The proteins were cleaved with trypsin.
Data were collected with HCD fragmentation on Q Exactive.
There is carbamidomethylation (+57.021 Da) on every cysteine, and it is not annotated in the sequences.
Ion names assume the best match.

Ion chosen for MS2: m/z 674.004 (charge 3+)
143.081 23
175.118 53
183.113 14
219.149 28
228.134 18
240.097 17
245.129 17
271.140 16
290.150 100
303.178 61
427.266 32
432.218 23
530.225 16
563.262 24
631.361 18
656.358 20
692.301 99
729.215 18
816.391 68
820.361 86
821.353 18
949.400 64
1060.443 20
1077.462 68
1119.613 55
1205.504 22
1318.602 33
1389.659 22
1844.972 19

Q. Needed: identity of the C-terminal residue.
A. Arginine, i.e. R.

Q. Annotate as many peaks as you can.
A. 175.118 (y1 +R), 303.178 (y2 +Q), 432.218 (y3 +E), 563.262 (y4 +M), 692.301 (y5 +E), 820.361 (y6 +Q), 949.400 (y7 +E), 1077.462 (y8 +Q), 1205.504 (y9 +Q), 1318.602 (y10 +L), 816.391 (y12²⁺ +K(gg)A), 143.081 (b2 +AA), 290.150 (b3 +F), 631.361 (b5 +VK(gg)), 1060.443 (y8-NH3), 530.225 (y8-H2O²⁺), 427.266 (internal K(gg)AL)

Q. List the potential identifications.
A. AAFVK(gg)ALQQEQEMEQR
Reliability: 0.99

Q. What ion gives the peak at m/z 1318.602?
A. The peak at m/z 1318.602 belongs to y10, i.e. the last 10 residues (LQQEQEMEQR), charge 1+.